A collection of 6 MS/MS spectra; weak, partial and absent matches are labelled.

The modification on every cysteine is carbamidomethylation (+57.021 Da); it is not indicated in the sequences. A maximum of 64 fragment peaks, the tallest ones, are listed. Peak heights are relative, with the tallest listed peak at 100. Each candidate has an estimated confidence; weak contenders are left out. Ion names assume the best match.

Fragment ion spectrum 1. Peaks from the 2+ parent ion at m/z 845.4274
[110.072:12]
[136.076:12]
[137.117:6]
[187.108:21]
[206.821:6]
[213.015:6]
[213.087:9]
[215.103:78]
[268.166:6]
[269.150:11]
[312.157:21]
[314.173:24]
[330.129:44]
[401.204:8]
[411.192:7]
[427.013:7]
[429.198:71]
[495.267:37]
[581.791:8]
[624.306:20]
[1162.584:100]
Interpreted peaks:
  495.267 y5
  624.306 y6 +E
  1162.584 y11
  581.791 y11(2+)
  215.103 b2 +VD
  314.173 b3 +V
  429.198 b4 +D
  137.117 y1-H2O
  411.192 b4-H2O
  187.108 a2
  401.204 a4
  213.087 int PD
  312.157 int DVP
  330.129 int DVD
Proposed sequence: VDVDVPDVNIEGPDAK[Label:13C(6)15N(2)]
Certainty: fairly confident, 90%
Alternatives: none
Molecular formula: C66[13C]6H116N16[15N]2O28
Bond coverage: 6 of 15
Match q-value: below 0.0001
Protein: Neuroblast differentiation-associated protein AHNAK (AHNAK, Q09666)
Measured neutral mass: 1688.840 Da

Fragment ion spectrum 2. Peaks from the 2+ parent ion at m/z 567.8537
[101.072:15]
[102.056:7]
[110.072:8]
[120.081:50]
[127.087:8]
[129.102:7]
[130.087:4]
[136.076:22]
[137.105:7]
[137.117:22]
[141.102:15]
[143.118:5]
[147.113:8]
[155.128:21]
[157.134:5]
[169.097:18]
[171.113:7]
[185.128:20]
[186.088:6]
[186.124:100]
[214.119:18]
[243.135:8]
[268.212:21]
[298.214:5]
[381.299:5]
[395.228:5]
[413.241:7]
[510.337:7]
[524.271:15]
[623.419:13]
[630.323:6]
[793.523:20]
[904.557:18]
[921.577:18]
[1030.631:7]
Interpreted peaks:
  155.128 y1 +K[Label:13C(6)15N(2)]
  268.212 y2 +L
  381.299 y3 +I
  510.337 y4 +E
  623.419 y5 +I
  793.523 y7 +GI
  921.577 y8 +Q
  214.119 b2 +NV
  137.117 y1-H2O
  904.557 y8-NH3
  186.124 a2
  143.118 int GI-CO
  171.113 int GI
  186.088 int QG
  243.135 int IE
  413.241 int GIIE
  101.072 Q immonium
  102.056 E immonium
Proposed sequence: NVQGIIEILK[Label:13C(6)15N(2)]
Certainty: confident, 99%
Alternatives: none
Molecular formula: C45[13C]6H91N11[15N]2O15
Bond coverage: 7 of 9
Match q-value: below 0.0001
Protein: Leucine-rich PPR motif-containing protein, mitochondrial (LRPPRC, P42704)
Measured neutral mass: 1133.693 Da

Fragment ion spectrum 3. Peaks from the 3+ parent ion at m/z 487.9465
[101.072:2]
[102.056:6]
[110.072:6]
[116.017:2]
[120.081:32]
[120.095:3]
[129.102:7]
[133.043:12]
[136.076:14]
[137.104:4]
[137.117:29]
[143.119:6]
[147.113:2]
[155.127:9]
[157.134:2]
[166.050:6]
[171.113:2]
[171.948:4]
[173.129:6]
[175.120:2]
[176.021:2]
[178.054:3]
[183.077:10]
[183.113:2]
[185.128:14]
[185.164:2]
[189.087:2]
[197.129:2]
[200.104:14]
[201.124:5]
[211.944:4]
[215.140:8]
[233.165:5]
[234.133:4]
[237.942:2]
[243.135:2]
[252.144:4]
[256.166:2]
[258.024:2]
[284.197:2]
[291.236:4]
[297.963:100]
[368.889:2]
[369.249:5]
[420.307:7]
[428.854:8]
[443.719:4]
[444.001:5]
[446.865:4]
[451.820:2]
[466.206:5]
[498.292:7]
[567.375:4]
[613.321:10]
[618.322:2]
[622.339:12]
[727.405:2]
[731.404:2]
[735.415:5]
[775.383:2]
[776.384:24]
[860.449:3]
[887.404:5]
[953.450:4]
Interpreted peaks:
  155.127 y1 +K[Label:13C(6)15N(2)]
  291.236 y2 +K[Label:13C(6)15N(2)]
  622.339 y5 +SED
  420.307 b4
  567.375 b5 +F
  727.405 b6 +C
  137.117 y1-H2O
  102.056 E immonium
  120.081 F immonium
  133.043 C(cam) immonium
Proposed sequence: K[Label:13C(6)15N(2)]AVLFCLSEDK[Label:13C(6)15N(2)]K[Label:13C(6)15N(2)]
Certainty: leaning, 80%
Alternatives: something unlisted (doubtful, 20%)
Measured neutral mass: 1460.818 Da

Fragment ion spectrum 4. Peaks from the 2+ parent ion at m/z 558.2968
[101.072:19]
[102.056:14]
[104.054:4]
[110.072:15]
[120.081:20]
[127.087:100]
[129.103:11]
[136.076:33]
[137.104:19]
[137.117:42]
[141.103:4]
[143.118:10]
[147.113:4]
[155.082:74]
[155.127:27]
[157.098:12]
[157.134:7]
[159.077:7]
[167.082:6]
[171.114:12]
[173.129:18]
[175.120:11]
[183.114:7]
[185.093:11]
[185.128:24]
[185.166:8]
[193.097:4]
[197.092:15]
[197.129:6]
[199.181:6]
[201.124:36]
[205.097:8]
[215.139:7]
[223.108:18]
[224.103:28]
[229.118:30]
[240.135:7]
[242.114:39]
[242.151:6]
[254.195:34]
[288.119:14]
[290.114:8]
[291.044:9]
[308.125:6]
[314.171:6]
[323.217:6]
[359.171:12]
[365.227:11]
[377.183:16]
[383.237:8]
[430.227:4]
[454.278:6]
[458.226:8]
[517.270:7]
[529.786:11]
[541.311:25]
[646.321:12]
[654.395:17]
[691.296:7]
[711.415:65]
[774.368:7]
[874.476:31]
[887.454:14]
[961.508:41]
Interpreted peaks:
  155.127 y1 +K[Label:13C(6)15N(2)]
  254.195 y2 +V
  383.237 y3 +E
  454.278 y4 +A
  541.311 y5 +S
  654.395 y6 +L
  711.415 y7 +G
  874.476 y8 +Y
  961.508 y9 +S
  529.786 y10(2+) +P
  155.082 b2 +GP
  242.114 b3 +S
  137.117 y1-H2O
  365.227 y3-H2O
  224.103 b3-H2O
  127.087 a2
  143.118 int GL-CO
  157.098 int PS-CO
  159.077 int SA
  167.082 int PS-H2O
  171.114 int GL
  173.129 int LS-CO
  183.114 int LS-H2O
  185.093 int PS
  201.124 int LS
  229.118 int EV
  288.119 int SAE
  290.114 int SYG-H2O
  308.125 int SYG
  102.056 E immonium
  136.076 Y immonium
Proposed sequence: GPSYGLSAEVK[Label:13C(6)15N(2)]
Certainty: confident, 99%
Alternatives: none
Molecular formula: C43[13C]6H78N10[15N]2O17
Bond coverage: 10 of 10
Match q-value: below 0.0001
Measured neutral mass: 1114.579 Da

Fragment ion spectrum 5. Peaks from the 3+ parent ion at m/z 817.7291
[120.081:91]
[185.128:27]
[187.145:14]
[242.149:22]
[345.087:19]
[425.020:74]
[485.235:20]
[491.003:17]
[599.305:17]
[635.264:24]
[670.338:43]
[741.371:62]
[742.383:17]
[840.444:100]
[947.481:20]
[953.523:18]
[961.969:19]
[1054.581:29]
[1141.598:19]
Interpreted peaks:
  185.128 y1 +R[Label:13C(6)15N(4)]
  242.149 y2 +G
  599.305 y5 +VEE
  670.338 y6 +A
  741.371 y7 +A
  840.444 y8 +V
  953.523 y9 +I
  1054.581 y10 +T
  1141.598 y11 +S
  635.264 b6
  120.081 F immonium
Proposed sequence: TASEM[Oxidation]VLADDNFSTIVAAVEEGR[Label:13C(6)15N(4)]
Certainty: fairly confident, 90%
Alternatives: none
Molecular formula: C96[13C]6H165N23[15N]4O40S
Bond coverage: 10 of 22
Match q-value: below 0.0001
Measured neutral mass: 2450.165 Da

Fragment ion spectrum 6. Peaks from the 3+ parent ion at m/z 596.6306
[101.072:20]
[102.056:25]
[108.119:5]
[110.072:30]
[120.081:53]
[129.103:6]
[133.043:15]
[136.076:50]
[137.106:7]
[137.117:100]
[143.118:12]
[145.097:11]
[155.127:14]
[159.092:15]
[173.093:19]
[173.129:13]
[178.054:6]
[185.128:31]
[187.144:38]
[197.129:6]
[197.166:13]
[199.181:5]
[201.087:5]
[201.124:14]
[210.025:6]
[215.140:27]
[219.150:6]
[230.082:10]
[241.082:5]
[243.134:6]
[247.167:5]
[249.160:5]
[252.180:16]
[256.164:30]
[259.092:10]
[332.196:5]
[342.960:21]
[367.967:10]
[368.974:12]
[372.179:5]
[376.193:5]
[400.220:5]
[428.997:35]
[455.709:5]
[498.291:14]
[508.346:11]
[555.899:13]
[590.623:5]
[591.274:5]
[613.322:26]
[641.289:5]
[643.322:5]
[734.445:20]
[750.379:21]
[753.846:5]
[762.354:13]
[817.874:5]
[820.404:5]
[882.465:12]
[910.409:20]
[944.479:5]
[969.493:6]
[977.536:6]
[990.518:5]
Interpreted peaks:
  185.128 y1 +R[Label:13C(6)15N(4)]
  256.164 y2 +A
  498.291 y4 +LE
  613.322 y5 +D
  750.379 y6 +H
  910.409 y7 +C
  455.709 y7(2+)
  641.289 y10(2+) +EEI
  762.354 y12(2+) +EL
  753.846 y12-NH3(2+)
  817.874 y13-NH3(2+)
  247.167 b2-H2O
  590.623 parent-H2O(3+)
  372.179 int ELE
  101.072 Q immonium
  102.056 E immonium
  110.072 H immonium
  133.043 C(cam) immonium
Proposed sequence: K[Label:13C(6)15N(2)]QELEEICHDLEAR[Label:13C(6)15N(4)]
Certainty: confident, 99%
Alternatives: none
Molecular formula: C61[13C]12H120N16[15N]6O27S
Bond coverage: 8 of 13
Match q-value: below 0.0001
Protein: Myosin-9 (MYH9, P35579)
Measured neutral mass: 1786.870 Da

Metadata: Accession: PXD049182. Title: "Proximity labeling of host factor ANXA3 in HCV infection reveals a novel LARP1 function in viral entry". The study looks for host proteins near annexin A3 (ANXA3) in hepatitis C virus-infected hepatoma cells, using BioID2 proximity labeling with SILAC quantification. ANXA3-BioID2 or BioID2-only cells, HCV-infected or uninfected, were biotin-labeled. Sample details: organism: Homo sapiens; hepatitis C virus; strain: Huh7.5; material: cell lysate streptavidin pull-down; extract: biotinylated proteins, streptavidin enrichment, in-gel trypsin digest. The proteins underwent trypsin digestion. Instrument: Q Exactive; fragmentation: HCD.